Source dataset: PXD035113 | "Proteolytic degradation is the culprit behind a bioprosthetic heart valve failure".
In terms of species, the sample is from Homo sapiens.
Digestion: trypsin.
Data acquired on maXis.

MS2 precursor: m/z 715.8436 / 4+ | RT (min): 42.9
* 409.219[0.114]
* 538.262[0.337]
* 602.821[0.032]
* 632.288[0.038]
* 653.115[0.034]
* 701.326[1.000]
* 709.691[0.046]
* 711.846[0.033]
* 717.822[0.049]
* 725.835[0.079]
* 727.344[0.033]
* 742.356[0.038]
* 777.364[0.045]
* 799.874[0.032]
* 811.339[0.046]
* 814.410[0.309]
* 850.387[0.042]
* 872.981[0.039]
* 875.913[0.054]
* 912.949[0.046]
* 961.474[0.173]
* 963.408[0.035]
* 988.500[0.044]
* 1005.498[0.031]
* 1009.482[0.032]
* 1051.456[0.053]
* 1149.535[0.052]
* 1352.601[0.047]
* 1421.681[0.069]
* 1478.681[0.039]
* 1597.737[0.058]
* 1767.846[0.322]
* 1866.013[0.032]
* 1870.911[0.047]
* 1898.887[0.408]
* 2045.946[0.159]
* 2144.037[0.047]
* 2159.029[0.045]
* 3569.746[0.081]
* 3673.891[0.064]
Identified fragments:
y3 +YAR 409.219
y4 +E 538.262
y5 +Y 701.326
y6 +L 814.410
y7 +F 961.474
y9 +GM 1149.535
y16(2+) 1005.498
b9 1051.456
b11 +K(+58.01)D 1352.601
b13(2+) +VF 799.874
b12-NH3(2+) 717.822
b15-H2O(2+) 875.913
Rank 1: DVC(+57.02)KNYAEAK(+58.01)DVFLGMFLYEYAR 35%; else other 65%